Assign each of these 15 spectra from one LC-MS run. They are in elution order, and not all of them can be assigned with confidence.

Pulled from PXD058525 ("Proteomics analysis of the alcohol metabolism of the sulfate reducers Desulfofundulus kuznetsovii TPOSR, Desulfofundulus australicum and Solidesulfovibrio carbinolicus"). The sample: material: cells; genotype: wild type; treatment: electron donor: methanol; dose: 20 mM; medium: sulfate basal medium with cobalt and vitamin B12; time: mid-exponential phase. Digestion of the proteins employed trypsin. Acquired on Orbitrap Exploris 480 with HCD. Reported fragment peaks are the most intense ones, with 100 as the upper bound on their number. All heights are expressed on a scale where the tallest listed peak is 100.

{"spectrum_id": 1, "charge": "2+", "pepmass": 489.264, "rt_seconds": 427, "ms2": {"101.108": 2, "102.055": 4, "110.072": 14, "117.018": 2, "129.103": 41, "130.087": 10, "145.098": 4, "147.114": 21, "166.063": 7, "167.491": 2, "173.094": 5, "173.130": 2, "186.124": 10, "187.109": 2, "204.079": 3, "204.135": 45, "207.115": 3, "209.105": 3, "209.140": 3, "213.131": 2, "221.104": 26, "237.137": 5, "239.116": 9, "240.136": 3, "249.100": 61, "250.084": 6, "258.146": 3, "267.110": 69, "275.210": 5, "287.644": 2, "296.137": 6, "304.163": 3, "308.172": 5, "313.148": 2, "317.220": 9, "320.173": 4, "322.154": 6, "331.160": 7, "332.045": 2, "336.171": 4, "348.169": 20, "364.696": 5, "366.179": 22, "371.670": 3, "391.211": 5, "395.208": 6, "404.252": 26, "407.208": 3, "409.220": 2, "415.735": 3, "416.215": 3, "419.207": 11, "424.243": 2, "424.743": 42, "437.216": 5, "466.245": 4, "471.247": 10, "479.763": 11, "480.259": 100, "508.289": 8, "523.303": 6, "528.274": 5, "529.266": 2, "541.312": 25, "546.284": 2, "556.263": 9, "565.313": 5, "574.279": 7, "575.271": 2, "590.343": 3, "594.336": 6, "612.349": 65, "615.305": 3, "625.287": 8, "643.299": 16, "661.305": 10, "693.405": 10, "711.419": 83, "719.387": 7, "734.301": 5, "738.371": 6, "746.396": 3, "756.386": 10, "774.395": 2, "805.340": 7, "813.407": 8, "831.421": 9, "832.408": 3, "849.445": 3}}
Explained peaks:
147.114 → y1 +K
204.135 → y2 +G
317.220 → y3 +L
404.252 → y4 +S
541.312 → y5 +H
612.349 → y6 +A
711.419 → y7 +V
424.743 → y8^2 +H
267.110 → b2 +EH
366.179 → b3 +V
437.216 → b4 +A
574.279 → b5 +H
287.644 → b5^2
661.305 → b6 +S
331.160 → b6^2
774.395 → b7 +L
831.421 → b8 +G
416.215 → b8^2
129.103 → y1-H2O
130.087 → y1-NH3
186.124 → y2-H2O
187.109 → y2-NH3
523.303 → y5-H2O
594.336 → y6-H2O
693.405 → y7-H2O
415.735 → y8-H2O^2
249.100 → b2-H2O
348.169 → b3-H2O
419.207 → b4-H2O
556.263 → b5-H2O
643.299 → b6-H2O
322.154 → b6-H2O^2
756.386 → b7-H2O
813.407 → b8-H2O
407.208 → b8-H2O^2
102.055 → a1
239.116 → a2
409.220 → a4
546.284 → a5
746.396 → a7
480.259 → parent-H2O^2
209.105 → int(AH)
209.140 → int(HV-CO)
237.137 → int(HV)
240.136 → int(SLG-H2O)
258.146 → int(SLG)
296.137 → int(AHS)
308.172 → int(HVA)
395.208 → int(VAHS)
101.108 → immonium K
110.072 → immonium H
Proposed sequence: EHVAHSLGK [99%]

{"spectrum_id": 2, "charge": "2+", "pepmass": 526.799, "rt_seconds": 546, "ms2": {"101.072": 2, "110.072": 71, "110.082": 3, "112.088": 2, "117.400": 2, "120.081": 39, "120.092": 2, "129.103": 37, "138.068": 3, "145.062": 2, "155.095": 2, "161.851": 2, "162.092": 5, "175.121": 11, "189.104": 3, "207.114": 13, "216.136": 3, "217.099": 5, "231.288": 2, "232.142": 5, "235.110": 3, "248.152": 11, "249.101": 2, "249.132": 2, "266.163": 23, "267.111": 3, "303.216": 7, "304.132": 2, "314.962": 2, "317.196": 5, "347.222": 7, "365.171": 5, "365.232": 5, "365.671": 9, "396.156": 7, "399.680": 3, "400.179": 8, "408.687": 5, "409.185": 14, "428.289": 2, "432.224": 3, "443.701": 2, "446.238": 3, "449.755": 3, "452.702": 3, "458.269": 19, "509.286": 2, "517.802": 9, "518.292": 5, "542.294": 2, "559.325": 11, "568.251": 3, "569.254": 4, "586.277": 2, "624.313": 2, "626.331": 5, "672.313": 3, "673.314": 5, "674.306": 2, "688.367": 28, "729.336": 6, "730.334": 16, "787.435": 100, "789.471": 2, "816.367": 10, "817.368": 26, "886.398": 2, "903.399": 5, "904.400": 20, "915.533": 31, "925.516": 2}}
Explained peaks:
175.121 → y1 +R
317.196 → y3 +AA
446.238 → y4 +E
559.325 → y5 +L
688.367 → y6 +E
787.435 → y7 +V
915.533 → y8 +K
458.269 → y8^2
266.163 → b2 +HK
365.232 → b3 +V
542.294 → y5-NH3
449.755 → y8-NH3^2
248.152 → b2-H2O
347.222 → b3-H2O
518.292 → parent-NH3^2
110.072 → immonium H
112.088 → immonium R-NH3
Proposed sequence: HKVELEAAR [99%]

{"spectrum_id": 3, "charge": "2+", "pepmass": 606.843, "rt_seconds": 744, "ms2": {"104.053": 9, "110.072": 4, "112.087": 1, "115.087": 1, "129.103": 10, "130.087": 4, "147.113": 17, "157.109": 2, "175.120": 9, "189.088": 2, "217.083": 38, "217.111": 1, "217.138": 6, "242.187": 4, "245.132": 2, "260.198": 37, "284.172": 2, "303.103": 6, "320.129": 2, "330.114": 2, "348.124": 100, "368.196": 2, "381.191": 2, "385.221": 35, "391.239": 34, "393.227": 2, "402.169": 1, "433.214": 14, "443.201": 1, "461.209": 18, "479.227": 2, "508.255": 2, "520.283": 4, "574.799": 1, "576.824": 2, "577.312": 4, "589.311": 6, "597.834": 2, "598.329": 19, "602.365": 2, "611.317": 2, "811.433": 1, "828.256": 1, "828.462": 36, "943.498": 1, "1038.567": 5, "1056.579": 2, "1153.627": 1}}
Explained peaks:
175.120 → y1 +R
602.365 → y5
828.462 → y7 +PE
1056.579 → y9 +LD
385.221 → b3 +RLD
611.317 → b5 +PE
1038.567 → b9
157.109 → y1-H2O
811.433 → y7-NH3
368.196 → b3-NH3
597.834 → parent-H2O^2
598.329 → parent-NH3^2
112.087 → immonium R-NH3
Proposed sequence: RLDPEKVAER [99%]

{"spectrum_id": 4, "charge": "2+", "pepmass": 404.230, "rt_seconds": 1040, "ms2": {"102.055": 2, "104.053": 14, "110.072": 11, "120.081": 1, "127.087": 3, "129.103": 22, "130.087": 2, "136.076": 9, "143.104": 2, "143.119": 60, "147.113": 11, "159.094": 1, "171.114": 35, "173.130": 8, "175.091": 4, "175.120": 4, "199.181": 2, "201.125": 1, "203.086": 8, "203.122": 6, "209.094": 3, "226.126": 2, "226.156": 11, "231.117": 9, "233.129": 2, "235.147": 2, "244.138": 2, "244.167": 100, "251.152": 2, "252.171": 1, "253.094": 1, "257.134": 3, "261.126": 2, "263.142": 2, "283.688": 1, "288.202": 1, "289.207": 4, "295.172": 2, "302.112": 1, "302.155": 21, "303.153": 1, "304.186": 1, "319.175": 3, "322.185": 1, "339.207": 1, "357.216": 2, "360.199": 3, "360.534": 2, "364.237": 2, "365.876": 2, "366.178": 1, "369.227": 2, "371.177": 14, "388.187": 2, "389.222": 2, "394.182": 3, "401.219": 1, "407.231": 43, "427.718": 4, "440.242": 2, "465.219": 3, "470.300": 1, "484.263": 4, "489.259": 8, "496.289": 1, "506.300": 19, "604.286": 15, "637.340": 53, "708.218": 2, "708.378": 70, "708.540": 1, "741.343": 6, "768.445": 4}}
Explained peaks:
147.113 → y1 +K
244.167 → y2 +P
407.231 → y3 +Y
506.300 → y4 +V
637.340 → y5 +M
319.175 → y5^2
708.378 → y6 +A
171.114 → b2 +VA
302.155 → b3 +M
129.103 → y1-H2O
130.087 → y1-NH3
226.156 → y2-H2O
389.222 → y3-H2O
143.119 → a2
175.091 → int(AM-CO)
203.086 → int(AM)
203.122 → int(MV-CO)
231.117 → int(MV)
233.129 → int(YP-CO)
235.147 → int(VY-CO)
261.126 → int(YP)
263.142 → int(VY)
394.182 → int(MVY)
465.219 → int(AMVY)
104.053 → immonium M
136.076 → immonium Y
Proposed sequence: VAMVYPK [99%]

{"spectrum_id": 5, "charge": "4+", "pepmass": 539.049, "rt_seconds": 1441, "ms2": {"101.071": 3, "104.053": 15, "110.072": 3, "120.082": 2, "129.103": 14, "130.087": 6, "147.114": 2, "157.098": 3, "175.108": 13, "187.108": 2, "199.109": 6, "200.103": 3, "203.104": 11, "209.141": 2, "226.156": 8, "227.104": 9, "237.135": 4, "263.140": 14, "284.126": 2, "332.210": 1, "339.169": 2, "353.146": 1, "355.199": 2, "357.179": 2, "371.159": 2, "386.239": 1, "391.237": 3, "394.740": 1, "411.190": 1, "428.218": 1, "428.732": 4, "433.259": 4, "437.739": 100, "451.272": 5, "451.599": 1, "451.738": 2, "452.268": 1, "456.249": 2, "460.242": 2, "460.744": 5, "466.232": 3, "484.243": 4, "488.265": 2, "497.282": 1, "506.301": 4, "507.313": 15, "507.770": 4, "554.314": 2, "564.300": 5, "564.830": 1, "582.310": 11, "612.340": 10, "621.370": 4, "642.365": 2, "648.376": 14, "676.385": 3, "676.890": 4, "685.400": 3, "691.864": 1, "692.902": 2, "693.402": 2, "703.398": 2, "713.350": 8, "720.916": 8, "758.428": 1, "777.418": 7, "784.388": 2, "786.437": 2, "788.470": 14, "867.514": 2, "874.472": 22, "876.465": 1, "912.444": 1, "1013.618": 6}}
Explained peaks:
147.114 → y1 +K
506.301 → y4 +PYV
788.470 → y7 +PGK
394.740 → y7^2
1013.618 → y9 +PK
507.313 → y9^2
564.830 → y10^2 +D
621.370 → y11^2 +L
685.400 → y12^2 +Q
720.916 → y13^2 +A
786.437 → y14^2 +M
237.135 → b2 +HV
451.272 → b4 +LT
582.310 → b5 +M
713.350 → b6 +M
357.179 → b6^2
784.388 → b7 +A
912.444 → b8 +Q
129.103 → y1-H2O
130.087 → y1-NH3
391.237 → y3-H2O
676.385 → y12-H2O^2
676.890 → y12-NH3^2
332.210 → b3-H2O
433.259 → b4-H2O
564.300 → b5-H2O
209.141 → a2
554.314 → a5
428.218 → int(AQLD)
642.365 → int(PGKPYV)
101.071 → immonium Q
104.053 → immonium M
110.072 → immonium H
Proposed sequence: HVLTMMAQLDPKPGKPYVK [99%]

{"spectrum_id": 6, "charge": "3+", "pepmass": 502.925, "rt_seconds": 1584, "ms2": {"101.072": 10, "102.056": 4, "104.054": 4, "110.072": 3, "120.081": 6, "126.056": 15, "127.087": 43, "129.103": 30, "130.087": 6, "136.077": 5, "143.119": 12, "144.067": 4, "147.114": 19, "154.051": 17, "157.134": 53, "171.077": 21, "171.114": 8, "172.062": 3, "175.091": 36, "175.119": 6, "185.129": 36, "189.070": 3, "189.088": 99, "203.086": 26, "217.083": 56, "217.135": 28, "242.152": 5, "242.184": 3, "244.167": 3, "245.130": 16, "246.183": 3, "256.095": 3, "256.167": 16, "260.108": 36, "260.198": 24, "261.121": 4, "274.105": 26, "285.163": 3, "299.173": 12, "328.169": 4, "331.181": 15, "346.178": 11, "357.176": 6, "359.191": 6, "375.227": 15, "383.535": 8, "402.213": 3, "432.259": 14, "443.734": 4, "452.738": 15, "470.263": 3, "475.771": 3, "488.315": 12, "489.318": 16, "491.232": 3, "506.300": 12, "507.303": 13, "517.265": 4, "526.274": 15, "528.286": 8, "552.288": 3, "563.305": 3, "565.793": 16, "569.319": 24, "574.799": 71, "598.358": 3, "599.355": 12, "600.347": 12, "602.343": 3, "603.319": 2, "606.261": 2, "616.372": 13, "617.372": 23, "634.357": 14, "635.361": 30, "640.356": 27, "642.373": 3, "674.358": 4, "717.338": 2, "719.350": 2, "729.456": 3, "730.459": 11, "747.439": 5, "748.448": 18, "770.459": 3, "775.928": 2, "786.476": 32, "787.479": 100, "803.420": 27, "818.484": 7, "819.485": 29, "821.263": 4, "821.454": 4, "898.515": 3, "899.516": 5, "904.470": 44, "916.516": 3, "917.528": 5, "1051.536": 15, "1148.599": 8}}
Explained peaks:
175.119 → y1 +R
432.259 → y4 +GSI
569.319 → y5 +H
285.163 → y5^2
640.356 → y6 +A
803.420 → y7 +Y
402.213 → y7^2
904.470 → y8 +T
452.738 → y8^2
1051.536 → y9 +F
526.274 → y9^2
1148.599 → y10 +P
574.799 → y10^2
203.086 → b2 +AM
260.108 → b3 +G
552.288 → y5-NH3
443.734 → y8-H2O^2
517.265 → y9-H2O^2
565.793 → y10-H2O^2
175.091 → a2
328.169 → int(PFT-H2O)
346.178 → int(PFT)
717.338 → int(PFTYAH)
104.054 → immonium M
110.072 → immonium H
120.081 → immonium F
136.077 → immonium Y
Proposed sequence: AMGVPFTYAHGSIR [99%]
Probable co-eluting peptide: SEGLQLDLK (2+), giving y1 147.114, b2 217.083, y2 260.198, b3 274.105, y3 375.227, y5 616.372, y6 729.456, y7 786.476

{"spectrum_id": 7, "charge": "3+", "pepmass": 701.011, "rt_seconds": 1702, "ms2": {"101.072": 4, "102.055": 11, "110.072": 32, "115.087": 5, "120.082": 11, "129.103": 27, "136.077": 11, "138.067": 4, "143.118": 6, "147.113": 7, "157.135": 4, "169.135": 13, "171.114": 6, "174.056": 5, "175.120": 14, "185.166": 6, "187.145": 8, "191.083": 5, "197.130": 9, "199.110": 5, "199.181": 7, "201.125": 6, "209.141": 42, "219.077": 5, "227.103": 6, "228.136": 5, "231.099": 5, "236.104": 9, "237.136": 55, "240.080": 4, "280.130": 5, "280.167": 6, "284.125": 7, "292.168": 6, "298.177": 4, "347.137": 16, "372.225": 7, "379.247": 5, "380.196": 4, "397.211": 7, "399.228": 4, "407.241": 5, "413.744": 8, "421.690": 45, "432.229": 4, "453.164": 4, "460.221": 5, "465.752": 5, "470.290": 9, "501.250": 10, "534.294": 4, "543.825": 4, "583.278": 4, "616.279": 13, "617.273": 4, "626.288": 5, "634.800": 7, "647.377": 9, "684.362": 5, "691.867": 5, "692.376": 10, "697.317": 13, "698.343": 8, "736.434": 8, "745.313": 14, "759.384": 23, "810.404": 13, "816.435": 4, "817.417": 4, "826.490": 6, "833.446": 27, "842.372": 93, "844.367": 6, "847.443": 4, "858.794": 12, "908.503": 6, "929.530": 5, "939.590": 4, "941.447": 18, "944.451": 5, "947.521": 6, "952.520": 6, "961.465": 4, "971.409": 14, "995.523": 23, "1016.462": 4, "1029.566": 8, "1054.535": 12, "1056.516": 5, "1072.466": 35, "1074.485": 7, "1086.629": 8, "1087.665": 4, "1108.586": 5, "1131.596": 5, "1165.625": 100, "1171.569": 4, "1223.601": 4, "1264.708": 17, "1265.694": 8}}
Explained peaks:
175.120 → y1 +R
501.250 → y3 +YY
616.279 → y4 +D
745.313 → y5 +E
842.372 → y6 +P
421.690 → y6^2
971.409 → y7 +E
1072.466 → y8 +T
634.800 → y10^2 +PV
292.168 → b2 +YK
534.294 → b4 +EL
647.377 → b5 +L
833.446 → b7 +GE
465.752 → b8^2 +P
1029.566 → b9 +V
626.288 → y10-NH3^2
280.167 → int(PVT-H2O)
284.125 → int(GEP)
298.177 → int(PVT)
397.211 → int(LGEP)
102.055 → immonium E
136.077 → immonium Y
Proposed sequence: YKELLGEPVTEPEDYYR [99%]

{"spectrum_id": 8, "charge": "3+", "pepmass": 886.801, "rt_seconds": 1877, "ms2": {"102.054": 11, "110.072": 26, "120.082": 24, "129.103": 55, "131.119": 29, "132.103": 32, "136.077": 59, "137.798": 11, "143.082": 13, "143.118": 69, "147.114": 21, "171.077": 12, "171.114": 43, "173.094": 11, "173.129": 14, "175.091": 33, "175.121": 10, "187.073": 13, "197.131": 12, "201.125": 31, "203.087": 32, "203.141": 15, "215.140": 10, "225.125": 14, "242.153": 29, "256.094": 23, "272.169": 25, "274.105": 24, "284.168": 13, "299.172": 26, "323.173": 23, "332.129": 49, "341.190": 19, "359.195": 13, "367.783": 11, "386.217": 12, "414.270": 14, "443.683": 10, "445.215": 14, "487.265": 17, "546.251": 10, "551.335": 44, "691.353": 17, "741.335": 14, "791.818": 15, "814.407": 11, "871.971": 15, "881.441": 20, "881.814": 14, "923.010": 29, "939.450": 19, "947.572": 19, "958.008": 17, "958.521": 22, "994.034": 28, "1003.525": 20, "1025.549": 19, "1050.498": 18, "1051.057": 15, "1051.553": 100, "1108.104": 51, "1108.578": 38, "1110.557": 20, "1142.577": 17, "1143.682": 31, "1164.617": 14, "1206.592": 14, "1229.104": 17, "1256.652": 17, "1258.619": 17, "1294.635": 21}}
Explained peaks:
147.114 → y1 +K
284.168 → y2 +H
341.190 → y3 +G
551.335 → y5 +PL
947.572 → y9
1143.682 → y11 +PV
958.008 → y19^2
1051.057 → y21^2 +DA
203.087 → b2 +AM
332.129 → b3 +E
445.215 → b4 +L
1256.652 → b25^2
129.103 → y1-H2O
175.091 → a2
487.265 → int(MELL)
102.054 → immonium E
110.072 → immonium H
136.077 → immonium Y
Proposed sequence: AMELLDAANTGAYGHPVPTVVPLGHK [90%]

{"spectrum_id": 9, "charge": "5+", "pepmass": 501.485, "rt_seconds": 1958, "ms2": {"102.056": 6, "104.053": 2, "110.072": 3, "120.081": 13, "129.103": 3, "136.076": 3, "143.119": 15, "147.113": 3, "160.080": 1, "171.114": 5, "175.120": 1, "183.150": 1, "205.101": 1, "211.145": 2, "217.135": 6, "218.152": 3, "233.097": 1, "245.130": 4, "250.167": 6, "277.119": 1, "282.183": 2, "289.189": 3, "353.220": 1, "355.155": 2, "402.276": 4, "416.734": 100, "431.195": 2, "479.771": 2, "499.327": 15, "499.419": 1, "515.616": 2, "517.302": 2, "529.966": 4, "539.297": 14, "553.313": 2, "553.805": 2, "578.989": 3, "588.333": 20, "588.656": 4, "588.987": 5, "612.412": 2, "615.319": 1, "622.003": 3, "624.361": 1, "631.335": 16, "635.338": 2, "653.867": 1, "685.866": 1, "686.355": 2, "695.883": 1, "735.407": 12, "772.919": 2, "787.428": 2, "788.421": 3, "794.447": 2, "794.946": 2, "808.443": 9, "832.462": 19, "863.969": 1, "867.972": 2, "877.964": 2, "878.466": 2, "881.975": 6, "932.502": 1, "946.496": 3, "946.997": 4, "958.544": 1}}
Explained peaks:
147.113 → y1 +K
218.152 → y2 +A
289.189 → y3 +A
402.276 → y4 +L
499.327 → y5 +P
250.167 → y5^2
612.412 → y6 +I
355.155 → b7^2
695.883 → b13^2
772.919 → b15^2 +PG
515.616 → b15^3
808.443 → b16^2 +A
539.297 → b16^3
881.975 → b17^2 +F
946.496 → b18^2 +E
631.335 → b18^3
129.103 → y1-H2O
735.407 → b14-H2O^2
282.183 → int(PLA)
353.220 → int(PLAA)
615.319 → int(PGAFEI)
102.056 → immonium E
110.072 → immonium H
120.081 → immonium F
946.997 → b18^2 M+1
Proposed sequence: HGGDRADLTIVRVPGAFEIPLAAK [90%]

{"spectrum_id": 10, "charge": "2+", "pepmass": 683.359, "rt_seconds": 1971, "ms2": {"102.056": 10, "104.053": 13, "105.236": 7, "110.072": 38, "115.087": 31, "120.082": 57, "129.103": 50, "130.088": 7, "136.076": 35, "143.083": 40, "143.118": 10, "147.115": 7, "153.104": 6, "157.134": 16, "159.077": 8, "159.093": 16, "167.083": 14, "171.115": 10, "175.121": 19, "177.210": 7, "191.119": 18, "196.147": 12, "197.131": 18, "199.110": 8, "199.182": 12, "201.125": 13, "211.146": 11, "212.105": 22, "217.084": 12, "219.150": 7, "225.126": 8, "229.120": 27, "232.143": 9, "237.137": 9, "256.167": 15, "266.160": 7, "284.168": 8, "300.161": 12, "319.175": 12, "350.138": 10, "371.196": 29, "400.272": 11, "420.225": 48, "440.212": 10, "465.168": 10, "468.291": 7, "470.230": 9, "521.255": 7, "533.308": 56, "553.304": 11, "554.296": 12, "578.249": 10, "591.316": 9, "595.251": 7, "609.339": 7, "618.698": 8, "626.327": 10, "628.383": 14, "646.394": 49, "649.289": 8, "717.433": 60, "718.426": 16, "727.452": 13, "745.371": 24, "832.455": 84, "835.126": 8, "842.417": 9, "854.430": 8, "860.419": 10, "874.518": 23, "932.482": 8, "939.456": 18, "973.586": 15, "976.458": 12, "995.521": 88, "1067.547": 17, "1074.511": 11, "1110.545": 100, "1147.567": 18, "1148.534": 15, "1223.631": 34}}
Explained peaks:
175.121 → y1 +R
232.143 → y2 +G
319.175 → y3 +S
420.225 → y4 +T
533.308 → y5 +L
646.394 → y6 +L
717.433 → y7 +A
832.455 → y8 +D
995.521 → y9 +Y
1110.545 → y10 +D
1223.631 → y11 +L
143.083 → b2 +AA
256.167 → b3 +L
371.196 → b4 +D
649.289 → b6 +YD
628.383 → y6-H2O
115.087 → a2
201.125 → int(LD-CO)
229.120 → int(LD)
350.138 → int(YDA)
465.168 → int(DYDA)
136.076 → immonium Y
Proposed sequence: AALDYDALLTSGR [99%]

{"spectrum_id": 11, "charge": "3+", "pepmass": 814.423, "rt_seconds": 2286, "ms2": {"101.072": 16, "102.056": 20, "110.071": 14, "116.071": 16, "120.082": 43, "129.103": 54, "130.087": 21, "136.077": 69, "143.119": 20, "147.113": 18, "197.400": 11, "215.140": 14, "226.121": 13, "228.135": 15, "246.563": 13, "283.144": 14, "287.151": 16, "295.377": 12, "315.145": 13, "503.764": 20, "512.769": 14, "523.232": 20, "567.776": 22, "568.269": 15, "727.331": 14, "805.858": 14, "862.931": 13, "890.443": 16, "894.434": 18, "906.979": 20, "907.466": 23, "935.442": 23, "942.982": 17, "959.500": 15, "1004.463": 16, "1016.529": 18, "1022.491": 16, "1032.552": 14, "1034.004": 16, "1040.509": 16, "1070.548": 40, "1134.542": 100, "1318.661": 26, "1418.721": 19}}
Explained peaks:
1134.542 → y10
567.776 → y10^2
1318.661 → y12 +AL
906.979 → y17^2
315.145 → b2 +QW
1070.548 → y10-CH4SO
101.072 → a1
287.151 → a2
283.144 → int(PAN)
110.071 → immonium H
120.082 → immonium F
Proposed sequence: QWATAAPANLVALPFVSM[+15.9949]HGSTR [60%]; other [40%]

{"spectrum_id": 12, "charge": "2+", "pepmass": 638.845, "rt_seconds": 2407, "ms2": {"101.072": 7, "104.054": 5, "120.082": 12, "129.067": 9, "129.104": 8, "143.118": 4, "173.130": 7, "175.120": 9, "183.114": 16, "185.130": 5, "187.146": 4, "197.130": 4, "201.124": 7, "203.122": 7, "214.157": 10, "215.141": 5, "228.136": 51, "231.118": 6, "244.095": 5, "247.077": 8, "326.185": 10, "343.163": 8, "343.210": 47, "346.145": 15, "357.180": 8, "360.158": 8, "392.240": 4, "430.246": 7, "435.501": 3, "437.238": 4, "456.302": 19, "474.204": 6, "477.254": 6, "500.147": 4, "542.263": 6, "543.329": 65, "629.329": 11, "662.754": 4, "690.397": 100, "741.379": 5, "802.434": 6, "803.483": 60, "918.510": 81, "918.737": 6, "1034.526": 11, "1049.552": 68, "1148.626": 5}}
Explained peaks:
175.120 → y1 +R
343.210 → y3 +PA
543.329 → y5 +SL
690.397 → y6 +F
803.483 → y7 +L
918.510 → y8 +D
1049.552 → y9 +M
1148.626 → y10 +V
129.067 → b2 +GA
228.136 → b3 +V
474.204 → b5 +MD
326.185 → y3-NH3
101.072 → a2
173.130 → int(SL-CO)
183.114 → int(SL-H2O)
201.124 → int(SL)
203.122 → int(VM-CO)
231.118 → int(VM)
247.077 → int(MD)
346.145 → int(VMD)
360.158 → int(MDL)
104.054 → immonium M
120.082 → immonium F
Proposed sequence: GAVMDLFSLPAR [99%]

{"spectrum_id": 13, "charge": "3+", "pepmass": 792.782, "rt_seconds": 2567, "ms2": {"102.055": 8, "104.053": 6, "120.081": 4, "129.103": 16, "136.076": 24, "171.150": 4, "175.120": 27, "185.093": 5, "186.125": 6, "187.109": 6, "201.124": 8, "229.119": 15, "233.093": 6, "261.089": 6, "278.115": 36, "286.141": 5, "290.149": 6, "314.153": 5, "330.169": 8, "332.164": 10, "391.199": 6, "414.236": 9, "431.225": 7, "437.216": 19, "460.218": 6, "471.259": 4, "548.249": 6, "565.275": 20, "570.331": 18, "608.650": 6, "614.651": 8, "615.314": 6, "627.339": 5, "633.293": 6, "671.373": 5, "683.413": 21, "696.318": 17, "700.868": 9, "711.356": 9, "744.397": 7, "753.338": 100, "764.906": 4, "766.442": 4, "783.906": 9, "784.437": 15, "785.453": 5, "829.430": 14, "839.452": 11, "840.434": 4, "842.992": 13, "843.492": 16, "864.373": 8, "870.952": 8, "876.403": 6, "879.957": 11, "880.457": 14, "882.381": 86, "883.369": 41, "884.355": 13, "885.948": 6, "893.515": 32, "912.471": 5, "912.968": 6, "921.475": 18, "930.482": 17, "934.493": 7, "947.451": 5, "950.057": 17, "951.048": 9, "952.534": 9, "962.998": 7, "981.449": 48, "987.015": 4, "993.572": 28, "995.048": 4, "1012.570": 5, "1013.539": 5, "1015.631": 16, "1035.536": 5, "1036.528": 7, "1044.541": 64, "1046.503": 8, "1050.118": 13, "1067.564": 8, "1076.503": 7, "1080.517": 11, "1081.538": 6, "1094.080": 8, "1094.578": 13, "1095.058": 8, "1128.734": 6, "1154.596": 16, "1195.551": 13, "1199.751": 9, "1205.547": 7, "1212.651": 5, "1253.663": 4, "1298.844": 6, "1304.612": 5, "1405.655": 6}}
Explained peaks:
175.120 → y1 +R
1015.631 → y9
1199.751 → y11 +AL
842.992 → y16^2
893.515 → y17^2 +T
950.057 → y18^2 +L
993.572 → y19^2 +S
1050.118 → y20^2 +L
278.115 → b2 +YN
391.199 → b3 +L
261.089 → b2-NH3
460.218 → b4-H2O
764.906 → b15-H2O^2
102.055 → immonium E
136.076 → immonium Y
843.492 → y16^2 M+1
Proposed sequence: YNLSLTGDDVVALGKTILKAER [90%]
Probable co-eluting peptide: VGKEGVITVEEAKGMETTLDVVEGMQFDR (4+), giving y2 290.149, b4 414.236, y3 437.216, b5 471.259, y4 565.275, b6 570.331, b7 683.413, y5 696.318, y6 753.338, y7 882.381, y8 981.449, b10 1012.570, y9 1080.517, y10 1195.551, b12 1212.651

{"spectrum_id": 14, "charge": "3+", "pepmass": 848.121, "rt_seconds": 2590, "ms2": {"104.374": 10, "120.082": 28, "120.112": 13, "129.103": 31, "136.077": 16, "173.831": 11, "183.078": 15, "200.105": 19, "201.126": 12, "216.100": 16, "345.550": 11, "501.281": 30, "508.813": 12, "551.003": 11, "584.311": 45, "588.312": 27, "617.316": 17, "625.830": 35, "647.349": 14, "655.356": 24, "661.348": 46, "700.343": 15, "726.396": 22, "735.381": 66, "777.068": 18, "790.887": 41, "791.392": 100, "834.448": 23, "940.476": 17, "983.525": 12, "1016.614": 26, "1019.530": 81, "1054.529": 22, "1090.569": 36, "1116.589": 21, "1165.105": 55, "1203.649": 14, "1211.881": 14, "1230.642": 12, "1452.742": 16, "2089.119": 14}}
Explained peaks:
501.281 → y5
588.312 → y6 +S
735.381 → y7 +F
834.448 → y8 +V
1019.530 → y10 +GQ
1090.569 → y11 +A
1203.649 → y12 +L
655.356 → b7
726.396 → b8 +A
1054.529 → b11 +VDN
584.311 → b12^2 +L
625.830 → b13-H2O^2
661.348 → b14-H2O^2
200.105 → int(AAG)
120.082 → immonium F
Proposed sequence: RAEAAGVAVDNLTALAGQVFSPAGTR [90%]

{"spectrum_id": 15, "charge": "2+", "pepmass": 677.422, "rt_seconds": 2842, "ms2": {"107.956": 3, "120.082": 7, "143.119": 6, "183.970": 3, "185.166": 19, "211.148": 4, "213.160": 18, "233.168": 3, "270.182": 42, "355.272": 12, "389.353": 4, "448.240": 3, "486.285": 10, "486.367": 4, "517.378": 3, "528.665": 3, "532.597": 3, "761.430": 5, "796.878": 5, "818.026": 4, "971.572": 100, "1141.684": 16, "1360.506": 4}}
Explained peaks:
761.430 → y6
971.572 → y8 +PL
486.285 → y8^2
1141.684 → y10 +GI
213.160 → b2 +LV
270.182 → b3 +G
185.166 → a2
Proposed sequence: LVGIPLTVLSWR [90%]